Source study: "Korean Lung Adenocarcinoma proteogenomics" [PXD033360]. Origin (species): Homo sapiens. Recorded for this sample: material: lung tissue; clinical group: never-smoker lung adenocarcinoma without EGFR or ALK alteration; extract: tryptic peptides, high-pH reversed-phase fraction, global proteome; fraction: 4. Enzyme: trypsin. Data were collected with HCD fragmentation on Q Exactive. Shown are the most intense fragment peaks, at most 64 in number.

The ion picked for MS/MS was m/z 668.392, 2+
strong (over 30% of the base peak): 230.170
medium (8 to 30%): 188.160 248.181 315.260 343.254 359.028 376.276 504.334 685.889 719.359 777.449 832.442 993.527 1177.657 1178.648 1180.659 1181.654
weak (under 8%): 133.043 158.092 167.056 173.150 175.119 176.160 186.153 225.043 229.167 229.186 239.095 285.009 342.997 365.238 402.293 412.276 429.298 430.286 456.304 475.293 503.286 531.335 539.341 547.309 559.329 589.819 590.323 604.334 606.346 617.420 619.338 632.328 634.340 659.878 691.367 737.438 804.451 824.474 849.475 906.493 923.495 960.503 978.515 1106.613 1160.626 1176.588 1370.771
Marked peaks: imm C(cam) = 133.043; intact tag = 230.170; a1 = 315.260; b1 = 343.254; y1 = 376.276; a2 = 402.293; b2-H2O = 412.276; b2 = 430.286; y2 = 504.334; a3 = 531.335; b3 = 559.329; y3 = 617.420; precursor-NH3++ = 659.878; a4 = 691.367; b4 = 719.359; y4 = 777.449; a5 = 804.451; b5 = 832.442; y5 = 906.493; b6 = 960.503; y6 = 993.527
Potential peptides: {"[+229.1629]-LSEC[+57.0215]LQK[+229.1629]": "99%"}
Modified residues: a TMT 6/10/11-plex tag on the N-terminus, carbamidomethylation on C4 and a TMT 6/10/11-plex tag on K7
Molecular formula: C52[13C]8H104N12[15N]2O17S
Theoretical neutral mass: 1334.7634 Da
Backbone bonds with an ion: 6 of 6
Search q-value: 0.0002
Source protein: Exocyst complex component 5 (EXOC5, O00471)
Residues: 514-520
Taxon: Homo sapiens
Measured neutral mass: 1334.769 Da
Order taken from the database: none